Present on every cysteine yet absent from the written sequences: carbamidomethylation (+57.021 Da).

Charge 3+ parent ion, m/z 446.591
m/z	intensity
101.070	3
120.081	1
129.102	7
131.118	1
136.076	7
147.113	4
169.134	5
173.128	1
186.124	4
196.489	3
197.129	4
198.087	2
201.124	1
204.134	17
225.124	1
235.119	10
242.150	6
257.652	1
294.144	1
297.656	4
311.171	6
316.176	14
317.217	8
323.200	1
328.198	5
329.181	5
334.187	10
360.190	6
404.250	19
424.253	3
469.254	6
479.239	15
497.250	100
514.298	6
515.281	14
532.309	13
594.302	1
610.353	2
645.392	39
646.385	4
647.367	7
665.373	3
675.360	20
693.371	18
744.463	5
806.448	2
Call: HPVYPVLQSIGK (prob. 0.99)
Modifications: none
Formula: C63H100N16O16
Theoretical neutral mass: 1336.7503 Da
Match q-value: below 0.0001
Protein match: Extradiol ring-cleavage dioxygenase class III enzyme subunit B domain-containing protein (SMACR_05472, A0A8S8ZG31)
Precursor neutral mass: 1336.751 Da
Residues the ladder does not order: H1-P2
Explained peaks:
101.070	3	imm Q
120.081	1	n/a
129.102	7	y1-H2O
131.118	1	n/a
136.076	7	imm Y
147.113	4	y1
169.134	5	PV-CO internal
173.128	1	SI-CO internal
186.124	4	y2-H2O
196.489	3	n/a
197.129	4	PV internal
198.087	2	n/a
201.124	1	SI internal
204.134	17	y2
225.124	1	n/a
235.119	10	b2
242.150	6	LQ internal
257.652	1	y5-H2O²⁺
294.144	1	n/a
297.656	4	b5²⁺
311.171	6	LQS-H2O internal
316.176	14	b3-H2O
317.217	8	y3
323.200	1	y6²⁺
328.198	5	n/a
329.181	5	LQS internal
334.187	10	b3
360.190	6	PVY internal
404.250	19	y4
424.253	3	n/a
469.254	6	a4
479.239	15	b4-H2O
497.250	100	b4
514.298	6	y5-H2O
515.281	14	y5-NH3
532.309	13	y5
594.302	1	b5
610.353	2	n/a
645.392	39	y6
646.385	4	n/a
647.367	7	n/a
665.373	3	a6
675.360	20	b6-H2O
693.371	18	b6
744.463	5	y7
806.448	2	b7

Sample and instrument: The sample under study is from Sordaria macrospora. Conditions of this sample: strain: R19027 (wild type); genotype: wild type; genome: PRJNA391581; material: mycelium; time: 7 days; medium: BMM liquid medium; method: trypsin digestion, pH 8. Proteins were cut into peptides with trypsin.